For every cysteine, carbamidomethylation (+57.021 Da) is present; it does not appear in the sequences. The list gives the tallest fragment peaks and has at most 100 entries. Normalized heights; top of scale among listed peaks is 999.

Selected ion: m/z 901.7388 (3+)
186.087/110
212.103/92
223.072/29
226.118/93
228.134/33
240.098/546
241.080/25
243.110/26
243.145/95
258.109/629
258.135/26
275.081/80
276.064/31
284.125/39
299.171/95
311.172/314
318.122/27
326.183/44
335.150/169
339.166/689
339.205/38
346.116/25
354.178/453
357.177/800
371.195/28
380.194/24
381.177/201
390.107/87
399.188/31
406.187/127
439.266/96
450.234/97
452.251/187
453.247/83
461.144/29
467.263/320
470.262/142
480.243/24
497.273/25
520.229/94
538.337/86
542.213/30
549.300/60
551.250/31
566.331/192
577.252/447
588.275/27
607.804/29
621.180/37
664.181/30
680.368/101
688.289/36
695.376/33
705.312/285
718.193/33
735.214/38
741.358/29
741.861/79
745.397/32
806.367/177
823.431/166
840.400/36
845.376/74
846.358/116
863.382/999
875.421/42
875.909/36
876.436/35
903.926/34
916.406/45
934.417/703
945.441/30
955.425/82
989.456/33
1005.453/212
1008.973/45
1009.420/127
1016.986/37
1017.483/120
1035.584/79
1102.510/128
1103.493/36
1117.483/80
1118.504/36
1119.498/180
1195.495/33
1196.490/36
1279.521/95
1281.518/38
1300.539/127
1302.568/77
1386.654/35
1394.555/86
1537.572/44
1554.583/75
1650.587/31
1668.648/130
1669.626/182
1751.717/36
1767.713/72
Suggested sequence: EQVLPAGQIVNCDCNAAGTQGNACR
Match confidence: 99%
Modified residues: only the fixed ones
Chemical formula: C106H175N37O40S3
Explained intensity: 71%
Backbone bonds with an ion: 18 of 24
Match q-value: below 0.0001
Neutral mass: 2702.195 Da
Ions assigned: int(GQ) (186.087) | int(PAG) (226.118) | int(QV) (228.134) | b2-H2O (240.098) | b2-NH3 (241.080) | int(GNA) (243.110) | b2 (258.109) | int(NC) (275.081) | int(CD) (276.064) | int(GQI) (299.171) | y2-NH3 (318.122) | y2 (335.150) | b3-H2O (339.166) | int(LPAG) (339.205) | int(CNA) (346.116) | int(PAGQ) (354.178) | b3 (357.177) | int(NCD) (390.107) | y3 (406.187) | b4-H2O (452.251) | int(DCNA) (461.144) | int(PAGQI) (467.263) | b4 (470.262) | y4 (520.229) | b5-H2O (549.300) | y11-H2O 2+ (551.250) | int(PAGQIV) (566.331) | y5 (577.252) | y6-NH3 (688.289) | b7 (695.376) | y6 (705.312) | b8 (823.431) | y8-H2O (845.376) | y8-NH3 (846.358) | y8 (863.382) | y9-H2O (916.406) | y9 (934.417) | y10 (1005.453) | b10 (1035.584) | y21 2+ (1117.483) | y11 (1119.498) | y12 (1279.521) | y13 (1394.555) | y14-NH3 (1537.572) | y14 (1554.583)

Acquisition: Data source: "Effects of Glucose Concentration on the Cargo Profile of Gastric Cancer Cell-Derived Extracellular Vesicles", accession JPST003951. The sample was sourced from Mus musculus. Recorded for this sample: strain: GAN-KP gastric cancer cells; material: extracellular vesicles from conditioned medium. Digestion: trypsin. MS used: Q Exactive.